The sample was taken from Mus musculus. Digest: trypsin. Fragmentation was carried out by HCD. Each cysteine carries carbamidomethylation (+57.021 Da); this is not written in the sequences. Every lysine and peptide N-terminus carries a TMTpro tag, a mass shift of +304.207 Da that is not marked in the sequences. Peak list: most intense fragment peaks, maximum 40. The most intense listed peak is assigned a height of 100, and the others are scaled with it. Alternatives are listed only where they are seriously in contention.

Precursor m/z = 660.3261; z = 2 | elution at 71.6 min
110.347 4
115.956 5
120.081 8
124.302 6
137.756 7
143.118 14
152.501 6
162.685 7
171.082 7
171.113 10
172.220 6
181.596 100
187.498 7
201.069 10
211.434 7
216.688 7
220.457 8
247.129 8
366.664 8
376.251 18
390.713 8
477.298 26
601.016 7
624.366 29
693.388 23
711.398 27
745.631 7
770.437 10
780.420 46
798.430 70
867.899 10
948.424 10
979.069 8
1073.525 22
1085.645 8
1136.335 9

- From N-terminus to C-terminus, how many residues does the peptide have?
  Length: 10 residues.

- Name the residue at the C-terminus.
  Aspartate, i.e. D.

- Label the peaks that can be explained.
  247.129 is y2 +LD; 376.251 is b1 +A; 477.298 is b2 +T; 624.366 is b3 +F; 711.398 is b4 +S; 798.430 is b5 +S; 1073.525 is b8 +MSG; 693.388 is b4-H2O; 780.420 is b5-H2O; 770.437 is a5; 143.118 is internal GL-CO; 171.113 is internal GL; 120.081 is immonium F

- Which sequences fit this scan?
  ATFSSMSGLD
How sure: 0.99

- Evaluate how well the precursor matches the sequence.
  The mass error is -1.7 ppm, as the calculated m/z is 660.3273.

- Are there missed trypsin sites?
  There are none.

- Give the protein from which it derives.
  LIM domain only 7 (Lmo7, A0AAQ4VMW3), residues 1000 to 1009.

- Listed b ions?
  b1, b2, b3, b4, b5 and b8.